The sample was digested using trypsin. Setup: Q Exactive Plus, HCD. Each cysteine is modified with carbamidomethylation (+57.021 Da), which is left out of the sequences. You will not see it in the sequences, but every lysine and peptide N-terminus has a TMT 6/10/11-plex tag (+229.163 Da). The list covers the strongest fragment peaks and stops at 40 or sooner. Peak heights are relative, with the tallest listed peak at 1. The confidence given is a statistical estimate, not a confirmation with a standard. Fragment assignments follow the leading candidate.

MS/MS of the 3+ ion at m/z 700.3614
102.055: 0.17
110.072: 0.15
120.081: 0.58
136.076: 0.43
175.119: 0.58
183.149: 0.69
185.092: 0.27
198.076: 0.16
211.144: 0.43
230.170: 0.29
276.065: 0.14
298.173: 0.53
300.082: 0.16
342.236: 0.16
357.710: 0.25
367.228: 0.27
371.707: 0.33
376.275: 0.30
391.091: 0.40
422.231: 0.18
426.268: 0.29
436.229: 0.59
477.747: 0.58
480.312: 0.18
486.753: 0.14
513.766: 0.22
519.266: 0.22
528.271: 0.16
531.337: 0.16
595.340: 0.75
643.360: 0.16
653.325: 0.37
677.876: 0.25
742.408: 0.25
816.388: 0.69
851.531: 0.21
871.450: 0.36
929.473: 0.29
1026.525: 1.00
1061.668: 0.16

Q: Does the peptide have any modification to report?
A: Negative.

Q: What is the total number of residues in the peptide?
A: 15 residues.

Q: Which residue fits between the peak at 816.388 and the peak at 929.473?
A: Taking the difference yields 113.085, in agreement with leucine or isoleucine (L/I), residue mass 113.084.

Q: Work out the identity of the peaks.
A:
- y1 +R, 175.119
- y5, 653.325
- y6 +Y, 816.388
- y7 +L, 929.473
- y8 +P, 1026.525
- y8(2+), 513.766
- b1 +H, 367.228
- b2 +L, 480.312
- b3 +D, 595.340
- b3(2+), 298.173
- b4 +F, 742.408
- b4(2+), 371.707
- b5 +E, 871.450
- b5(2+), 436.229
- b6(2+) +T, 486.753
- b6-18(2+), 477.747
- b7-18(2+), 528.271
- internal PL-28, 183.149
- internal PL, 211.144
- E immonium, 102.055
- H immonium, 110.072
- F immonium, 120.081
- Y immonium, 136.076
- intact tag, 230.170

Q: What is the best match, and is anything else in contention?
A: HLDFETTPLYSYLDR (prob. 0.99)

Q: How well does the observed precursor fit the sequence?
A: The computed m/z is 700.3597; the error is therefore +2.4 ppm.

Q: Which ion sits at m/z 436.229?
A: m/z 436.229: b5(2+), the first 5 residues (HLDFE), charge 2+.